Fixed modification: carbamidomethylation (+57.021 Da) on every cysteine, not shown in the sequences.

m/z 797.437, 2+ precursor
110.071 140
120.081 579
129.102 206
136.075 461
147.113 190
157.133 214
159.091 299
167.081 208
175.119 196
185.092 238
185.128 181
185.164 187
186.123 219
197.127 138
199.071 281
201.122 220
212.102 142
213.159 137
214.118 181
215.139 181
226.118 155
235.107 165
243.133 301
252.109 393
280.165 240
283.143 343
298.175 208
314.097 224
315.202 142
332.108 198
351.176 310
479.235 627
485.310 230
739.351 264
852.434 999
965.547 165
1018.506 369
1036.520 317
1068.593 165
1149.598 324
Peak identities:
imm H	110.071
imm Y	136.075
y2-H2O	185.128
b2	252.109
IPS-H2O internal	280.165
IPS internal	298.175
b3	351.176
b4	479.235
b6	739.351
b7	852.434
b9-H2O	1018.506
b9	1036.520
b10	1149.598
ID: NHVQPYIPSILEAL (prob. 0.99)
Modified residues: none
Elemental formula: C74H116N18O21
Share of listed intensity explained: 45%
Cleavages seen: 7 of 13
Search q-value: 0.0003
Taxon: Homo sapiens
Neutral mass: 1592.859 Da
Cleavage: one end was not made by the enzyme
Order not shown by the fragments: N1-H2, P5-Y6, P8-S9, L11-L14

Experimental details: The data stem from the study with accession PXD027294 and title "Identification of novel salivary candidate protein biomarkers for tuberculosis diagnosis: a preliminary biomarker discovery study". This sample is of Homo sapiens origin. The sample: material: saliva. Enzyme: trypsin. The spectra come from Q Exactive, and fragmentation was by HCD.